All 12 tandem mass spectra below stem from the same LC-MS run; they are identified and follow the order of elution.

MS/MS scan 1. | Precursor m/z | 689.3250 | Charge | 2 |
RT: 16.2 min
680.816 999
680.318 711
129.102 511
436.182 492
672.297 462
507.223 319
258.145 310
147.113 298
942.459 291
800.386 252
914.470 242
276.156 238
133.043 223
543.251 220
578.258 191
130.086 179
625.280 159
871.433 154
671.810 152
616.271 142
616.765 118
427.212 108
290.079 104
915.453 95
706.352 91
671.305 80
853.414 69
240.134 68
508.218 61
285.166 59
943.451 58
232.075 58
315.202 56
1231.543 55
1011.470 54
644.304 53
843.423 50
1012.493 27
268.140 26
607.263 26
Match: QREEEKAAC(cam)EK (prob. 98%)
Ion assignments:
147.113  y1
276.156  y2
436.182  y3
507.223  y4
578.258  y5
706.352  y6
285.166  b2
543.251  b4
672.297  b5
800.386  b6
871.433  b7
942.459  b8
1231.543  b10
616.271  b10++
129.102  y1-H2O
130.086  y1-NH3
258.145  y2-H2O
268.140  b2-NH3
853.414  b7-H2O
427.212  b7-H2O++
607.263  b10-H2O++
914.470  a8
680.318  p-H2O++
680.816  p-NH3++
232.075  int AC(cam)
290.079  int C(cam)E
133.043  imm C(cam)

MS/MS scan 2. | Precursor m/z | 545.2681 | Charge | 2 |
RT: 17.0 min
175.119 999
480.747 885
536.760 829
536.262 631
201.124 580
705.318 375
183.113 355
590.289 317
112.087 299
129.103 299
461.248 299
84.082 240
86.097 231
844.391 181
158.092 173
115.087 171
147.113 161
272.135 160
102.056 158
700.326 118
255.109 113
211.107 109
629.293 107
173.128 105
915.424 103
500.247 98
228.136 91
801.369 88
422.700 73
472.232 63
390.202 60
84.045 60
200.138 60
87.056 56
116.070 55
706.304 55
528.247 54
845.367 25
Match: EVRDEATNR (prob. 99%)
Ion assignments:
175.119  y1
461.248  y4
590.289  y5
705.318  y6
480.747  y8++
500.247  b4
629.293  b5
700.326  b6
801.369  b7
915.424  b8
158.092  y1-NH3
272.135  y2-NH3
844.391  y7-NH3
422.700  y7-NH3++
472.232  y8-NH3++
211.107  b2-H2O
102.056  a1
201.124  a2
536.262  p-H2O++
536.760  p-NH3++
84.045  imm E-H2O
87.056  imm N
112.087  imm R-NH3

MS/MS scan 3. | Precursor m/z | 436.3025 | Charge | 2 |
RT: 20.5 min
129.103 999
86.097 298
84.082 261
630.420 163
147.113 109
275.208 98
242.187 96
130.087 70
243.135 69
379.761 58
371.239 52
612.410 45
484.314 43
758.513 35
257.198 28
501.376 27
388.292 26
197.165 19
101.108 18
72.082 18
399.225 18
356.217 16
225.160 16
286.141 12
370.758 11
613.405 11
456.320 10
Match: LKELIKK (prob. 99%)
Ion assignments:
147.113  y1
275.208  y2
388.292  y3
501.376  y4
630.420  y5
758.513  y6
379.761  y6++
242.187  b2
484.314  b4
129.103  y1-H2O
130.087  y1-NH3
257.198  y2-H2O
612.410  y5-H2O
370.758  y6-H2O++
225.160  b2-NH3
456.320  a4
243.135  int EL
356.217  int ELI
84.082  imm K-NH3
86.097  imm L/I
101.108  imm K

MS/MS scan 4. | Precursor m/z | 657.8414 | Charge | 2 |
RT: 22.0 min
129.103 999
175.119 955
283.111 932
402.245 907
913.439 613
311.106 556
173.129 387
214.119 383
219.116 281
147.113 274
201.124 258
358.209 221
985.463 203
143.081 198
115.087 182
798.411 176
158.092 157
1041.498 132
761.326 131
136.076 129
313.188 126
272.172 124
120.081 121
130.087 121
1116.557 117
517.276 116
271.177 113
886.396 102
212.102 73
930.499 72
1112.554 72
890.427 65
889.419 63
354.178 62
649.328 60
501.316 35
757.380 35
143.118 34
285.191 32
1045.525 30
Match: AAAVVRDDDAGVR (prob. 99%)
Ion assignments:
175.119  y1
402.245  y4
517.276  y5
143.081  b2
214.119  b3
313.188  b4
798.411  b8
913.439  b9
1041.498  b11
158.092  y1-NH3
886.396  y8-NH3
985.463  y9-NH3
115.087  a2
285.191  a4
649.328  p-NH3++

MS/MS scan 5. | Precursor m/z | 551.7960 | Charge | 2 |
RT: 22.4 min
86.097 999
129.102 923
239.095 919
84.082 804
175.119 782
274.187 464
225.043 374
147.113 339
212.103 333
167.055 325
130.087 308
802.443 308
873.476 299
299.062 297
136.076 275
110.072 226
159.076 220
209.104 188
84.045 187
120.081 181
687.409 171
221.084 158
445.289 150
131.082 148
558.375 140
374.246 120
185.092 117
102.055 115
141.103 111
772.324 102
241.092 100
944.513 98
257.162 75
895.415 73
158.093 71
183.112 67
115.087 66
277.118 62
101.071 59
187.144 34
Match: ASAADELAAKR (prob. 99%)
Ion assignments:
175.119  y1
374.246  y3
445.289  y4
558.375  y5
687.409  y6
802.443  y7
873.476  y8
944.513  y9
159.076  b2
158.093  y1-NH3
212.103  b3-H2O
131.082  a2
84.045  imm E-H2O
84.082  imm K-NH3
86.097  imm L/I
102.055  imm E

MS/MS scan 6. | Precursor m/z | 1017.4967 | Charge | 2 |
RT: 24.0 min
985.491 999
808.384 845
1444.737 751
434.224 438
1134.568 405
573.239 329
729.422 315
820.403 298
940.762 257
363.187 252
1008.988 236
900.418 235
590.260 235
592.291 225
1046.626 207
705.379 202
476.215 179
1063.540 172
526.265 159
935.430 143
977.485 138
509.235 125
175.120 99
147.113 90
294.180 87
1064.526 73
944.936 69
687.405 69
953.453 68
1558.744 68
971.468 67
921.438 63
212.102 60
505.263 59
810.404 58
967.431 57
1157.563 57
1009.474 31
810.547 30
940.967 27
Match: KAM(ox)ENPNVAKDDLSAATDK (prob. 99%)
Ion assignments:
147.113  y1
363.187  y3
434.224  y4
505.263  y5
592.291  y6
705.379  y7
820.403  y8
935.430  y9
1063.540  y10
1134.568  y11
1444.737  y14
1558.744  y15
953.453  y18++
476.215  b4
590.260  b5
900.418  b8
971.468  b9
944.936  y18-NH3++
526.265  b5-CH4SO
573.239  b5-NH3
985.491  p-CH4SO++
1008.988  p-NH3++
212.102  int NP

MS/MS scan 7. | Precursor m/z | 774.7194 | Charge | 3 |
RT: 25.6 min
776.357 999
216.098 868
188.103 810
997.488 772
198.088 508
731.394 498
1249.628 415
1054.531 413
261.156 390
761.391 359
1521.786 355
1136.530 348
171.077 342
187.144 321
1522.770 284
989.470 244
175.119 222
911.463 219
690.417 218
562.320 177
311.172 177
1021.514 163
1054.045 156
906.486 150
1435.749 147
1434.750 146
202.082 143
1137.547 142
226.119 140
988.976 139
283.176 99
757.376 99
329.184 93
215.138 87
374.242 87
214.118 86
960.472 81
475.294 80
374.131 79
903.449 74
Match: NTLGDSNVSGKLDDTDKSTLNK (prob. 99%)
Ion assignments:
261.156  y2
374.242  y3
475.294  y4
562.320  y5
690.417  y6
906.486  y8
1021.514  y9
1136.530  y10
1249.628  y11
1434.750  y13
1521.786  y14
761.391  y14++
911.463  y17++
997.488  y19++
1054.045  y20++
216.098  b2
329.184  b3
960.472  y18-NH3++
988.976  y19-NH3++
198.088  b2-H2O
311.172  b3-H2O
188.103  a2
187.144  int TL-CO
202.082  int SN
214.118  int NV
215.138  int TL
374.131  int GDSN
989.470  y19-NH3++ iso1
1435.749  y13 iso1

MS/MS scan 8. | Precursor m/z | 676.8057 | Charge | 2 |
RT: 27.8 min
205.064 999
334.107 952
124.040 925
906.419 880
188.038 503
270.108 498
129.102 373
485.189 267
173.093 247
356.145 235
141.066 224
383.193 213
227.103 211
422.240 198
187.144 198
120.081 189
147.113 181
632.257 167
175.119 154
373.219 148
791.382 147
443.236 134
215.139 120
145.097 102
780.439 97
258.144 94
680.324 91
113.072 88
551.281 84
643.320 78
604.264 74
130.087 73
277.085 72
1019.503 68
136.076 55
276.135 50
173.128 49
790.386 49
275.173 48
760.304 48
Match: GM(ox)ELPEEEFQK (prob. 99%)
Ion assignments:
147.113  y1
275.173  y2
422.240  y3
551.281  y4
680.324  y5
906.419  y7
1019.503  y8
205.064  b2
334.107  b3
129.102  y1-H2O
130.087  y1-NH3
258.144  y2-NH3
141.066  b2-CH4SO
270.108  b3-CH4SO
383.193  b4-CH4SO
227.103  int PE
276.135  int FQ
277.085  int M(ox)E
356.145  int PEE
485.189  int PEEE
632.257  int PEEEF
120.081  imm F

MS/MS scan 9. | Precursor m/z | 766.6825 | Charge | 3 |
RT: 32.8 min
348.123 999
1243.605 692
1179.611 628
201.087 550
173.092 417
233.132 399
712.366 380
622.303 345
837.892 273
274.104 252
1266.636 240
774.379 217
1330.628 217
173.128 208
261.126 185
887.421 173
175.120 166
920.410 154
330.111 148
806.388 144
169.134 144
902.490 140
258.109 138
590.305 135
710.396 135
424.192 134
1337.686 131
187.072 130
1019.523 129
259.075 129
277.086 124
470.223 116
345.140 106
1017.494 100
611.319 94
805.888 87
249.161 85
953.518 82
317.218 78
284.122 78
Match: AEM(ox)LYSGEASPEDKYFM(ox)GIK (prob. 99%)
Ion assignments:
317.218  y3
611.319  y5
774.379  y6
902.490  y7
1017.494  y8
1243.605  y10
622.303  y10++
1330.628  y11
837.892  y15++
201.087  b2
348.123  b3
1179.611  y10-CH4SO
590.305  y10-CH4SO++
1266.636  y11-CH4SO
805.888  y15-CH4SO++
284.122  b3-CH4SO
330.111  b3-H2O
173.092  a2
187.072  int GE
233.132  int M(ox)L-CO
258.109  int GEA
259.075  int EM(ox)-H2O
261.126  int M(ox)L
274.104  int SGE
277.086  int EM(ox)
345.140  int SGEA
424.192  int M(ox)LY
470.223  int PEDK
806.388  y15-CH4SO++ iso1

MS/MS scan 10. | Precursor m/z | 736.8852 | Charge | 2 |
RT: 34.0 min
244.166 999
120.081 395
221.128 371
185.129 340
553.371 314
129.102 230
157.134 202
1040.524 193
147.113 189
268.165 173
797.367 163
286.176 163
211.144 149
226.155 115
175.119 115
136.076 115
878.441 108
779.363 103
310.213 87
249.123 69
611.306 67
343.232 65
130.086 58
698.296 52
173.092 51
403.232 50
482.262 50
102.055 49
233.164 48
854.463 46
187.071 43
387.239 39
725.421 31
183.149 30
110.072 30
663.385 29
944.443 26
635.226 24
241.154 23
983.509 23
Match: LATFGEEGDPLVPK (prob. 99%)
Ion assignments:
147.113  y1
244.166  y2
343.232  y3
553.371  y5
725.421  y7
854.463  y8
983.509  y9
1040.524  y10
185.129  b2
286.176  b3
129.102  y1-H2O
130.086  y1-NH3
226.155  y2-H2O
268.165  b3-H2O
157.134  a2
173.092  int AT
183.149  int PL-CO
187.071  int GE
211.144  int PL
221.128  int TF-CO
249.123  int TF
310.213  int PLV
102.055  imm E
120.081  imm F

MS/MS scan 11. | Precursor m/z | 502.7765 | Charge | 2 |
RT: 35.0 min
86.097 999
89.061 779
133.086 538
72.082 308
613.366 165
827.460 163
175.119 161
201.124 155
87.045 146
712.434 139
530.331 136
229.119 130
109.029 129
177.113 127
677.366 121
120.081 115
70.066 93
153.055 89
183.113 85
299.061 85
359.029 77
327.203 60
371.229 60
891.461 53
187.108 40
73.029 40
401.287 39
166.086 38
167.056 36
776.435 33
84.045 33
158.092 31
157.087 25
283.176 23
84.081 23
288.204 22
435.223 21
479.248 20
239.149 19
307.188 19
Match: LDVM(ox)ELLR (prob. 99%)
Ion assignments:
175.119  y1
288.204  y2
401.287  y3
530.331  y4
677.366  y5
776.435  y6
891.461  y7
229.119  b2
158.092  y1-NH3
613.366  y5-CH4SO
712.434  y6-CH4SO
827.460  y7-CH4SO
201.124  a2
72.082  imm V
84.045  imm E-H2O
86.097  imm L/I

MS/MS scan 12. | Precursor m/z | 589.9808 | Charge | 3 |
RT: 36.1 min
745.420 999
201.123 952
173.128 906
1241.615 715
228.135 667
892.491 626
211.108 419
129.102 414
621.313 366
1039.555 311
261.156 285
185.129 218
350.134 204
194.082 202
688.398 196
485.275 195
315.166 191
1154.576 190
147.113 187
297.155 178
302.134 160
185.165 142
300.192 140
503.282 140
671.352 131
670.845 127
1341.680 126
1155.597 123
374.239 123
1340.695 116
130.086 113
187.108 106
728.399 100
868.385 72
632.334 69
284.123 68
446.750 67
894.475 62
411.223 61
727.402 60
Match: VQSLVSDFFGGKELNK (prob. 99%)
Ion assignments:
147.113  y1
261.156  y2
374.239  y3
503.282  y4
688.398  y6
745.420  y7
892.491  y8
446.750  y8++
1039.555  y9
1154.576  y10
1241.615  y11
621.313  y11++
1340.695  y12
670.845  y12++
228.135  b2
315.166  b3
129.102  y1-H2O
130.086  y1-NH3
485.275  y4-H2O
728.399  y7-NH3
211.108  b2-NH3
297.155  b3-H2O
411.223  b4-NH3
173.128  int SL-CO
187.108  int VS
201.123  int SL
284.123  int VSD-H2O
300.192  int SLV
302.134  int VSD
350.134  int SDF
671.352  y12++ iso1

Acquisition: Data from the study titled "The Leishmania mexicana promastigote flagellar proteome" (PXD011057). This sample is of Leishmania mexicana MHOM/GT/2001/U1103 origin. The sample: run type: fraction series; time: promastigote stage; material: deflagellated cell bodies; extract: detergent-soluble (1% octylglucoside supernatant); fraction: gel slice 3. Digested with trypsin. Instrument | Q Exactive.